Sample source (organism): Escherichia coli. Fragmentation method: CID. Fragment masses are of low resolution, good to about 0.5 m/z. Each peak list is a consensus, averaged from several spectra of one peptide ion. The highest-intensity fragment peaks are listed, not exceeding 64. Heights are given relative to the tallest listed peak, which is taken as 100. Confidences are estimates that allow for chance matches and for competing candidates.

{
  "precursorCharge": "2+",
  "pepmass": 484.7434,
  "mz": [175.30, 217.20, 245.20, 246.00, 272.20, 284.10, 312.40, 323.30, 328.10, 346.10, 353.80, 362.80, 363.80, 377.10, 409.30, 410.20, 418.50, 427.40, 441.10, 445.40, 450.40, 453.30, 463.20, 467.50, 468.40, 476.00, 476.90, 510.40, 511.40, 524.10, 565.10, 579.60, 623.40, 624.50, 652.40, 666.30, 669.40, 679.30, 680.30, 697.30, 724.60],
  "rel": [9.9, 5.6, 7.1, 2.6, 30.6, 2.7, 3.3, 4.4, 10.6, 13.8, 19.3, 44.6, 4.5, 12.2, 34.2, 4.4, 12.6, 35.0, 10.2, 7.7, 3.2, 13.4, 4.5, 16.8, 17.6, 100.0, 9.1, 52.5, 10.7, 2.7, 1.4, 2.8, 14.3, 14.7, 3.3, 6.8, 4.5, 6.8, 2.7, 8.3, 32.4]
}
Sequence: DETLTHPR
Posterior probability: 0.99
Competing matches: none found
Modifications: none
Molecular formula: C40H65N13O15
Explained intensity: 77%
Protein match: Formate dehydrogenase, nitrate-inducible, major subunit (fdnG, P24183)
Position in protein: 351-358
Residues the ladder does not order: none
Peak annotations: y1 = 175.30, y2 = 272.20, y3 = 409.30, y4 = 510.40, y5 = 623.40, y5++ = 312.40, y6 = 724.60, y6++ = 362.80, y7++ = 427.40, b2 = 245.20, b3 = 346.10, b6 = 697.30, y6-H2O++ = 353.80, y7-H2O++ = 418.50, b3-H2O = 328.10, b6-H2O = 679.30, a2 = 217.20, a6 = 669.40, precursor-H2O++ = 476.00, y3 13C = 410.20, y4 13C = 511.40, b6-H2O 13C = 680.30